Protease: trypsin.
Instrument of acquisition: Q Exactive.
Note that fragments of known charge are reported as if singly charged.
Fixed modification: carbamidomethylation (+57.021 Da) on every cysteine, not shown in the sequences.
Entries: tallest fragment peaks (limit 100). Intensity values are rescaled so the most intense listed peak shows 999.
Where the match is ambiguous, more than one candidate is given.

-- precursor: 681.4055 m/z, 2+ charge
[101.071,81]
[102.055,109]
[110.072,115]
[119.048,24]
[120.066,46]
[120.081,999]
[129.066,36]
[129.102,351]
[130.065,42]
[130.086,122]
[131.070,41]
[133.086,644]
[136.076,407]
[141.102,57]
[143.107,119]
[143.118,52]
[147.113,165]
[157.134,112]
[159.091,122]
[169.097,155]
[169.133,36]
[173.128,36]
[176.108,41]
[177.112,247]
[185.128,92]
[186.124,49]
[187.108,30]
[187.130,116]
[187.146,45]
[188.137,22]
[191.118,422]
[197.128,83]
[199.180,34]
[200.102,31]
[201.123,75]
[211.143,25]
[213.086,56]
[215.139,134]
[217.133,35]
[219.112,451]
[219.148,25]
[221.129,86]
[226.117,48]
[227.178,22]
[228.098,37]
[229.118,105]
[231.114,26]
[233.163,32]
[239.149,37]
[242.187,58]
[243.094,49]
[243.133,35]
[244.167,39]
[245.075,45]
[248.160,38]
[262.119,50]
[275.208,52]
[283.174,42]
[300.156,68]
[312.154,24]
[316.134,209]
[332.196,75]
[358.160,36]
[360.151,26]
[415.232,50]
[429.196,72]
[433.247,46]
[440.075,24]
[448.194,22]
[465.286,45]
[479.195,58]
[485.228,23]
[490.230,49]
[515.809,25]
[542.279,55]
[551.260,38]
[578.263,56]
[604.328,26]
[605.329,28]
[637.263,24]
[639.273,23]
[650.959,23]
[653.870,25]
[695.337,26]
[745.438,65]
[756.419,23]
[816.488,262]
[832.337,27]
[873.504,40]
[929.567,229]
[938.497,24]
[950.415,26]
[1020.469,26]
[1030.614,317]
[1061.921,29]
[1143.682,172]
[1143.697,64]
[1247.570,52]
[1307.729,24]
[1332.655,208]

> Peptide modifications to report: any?
No, none to report.

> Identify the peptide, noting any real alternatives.
AFLTLAEDILKK
Confidence in the match: 0.99
Not ruled out: none in contention

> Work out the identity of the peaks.
102.055: imm. E | 120.081: imm. F | 129.102: y1-H2O | 130.086: y1-NH3 | 147.113: y1 | 191.118: a2 | 219.112: b2 | 275.208: y2 | 332.196: b3 | 358.160: int(EDI) | 415.232: b4-H2O | 429.196: int(LAED) | 433.247: b4 | 465.286: y8^2 | 515.809: y9^2 | 745.438: y6 | 816.488: y7 | 929.567: y8 | 1030.614: y9 | 1143.697: y10

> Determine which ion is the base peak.
Ion imm. F is the peak at m/z 120.081: the immonium ion of phenylalanine.

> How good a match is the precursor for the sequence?
From the calculated m/z, 681.4056, an error of -0.1 ppm follows.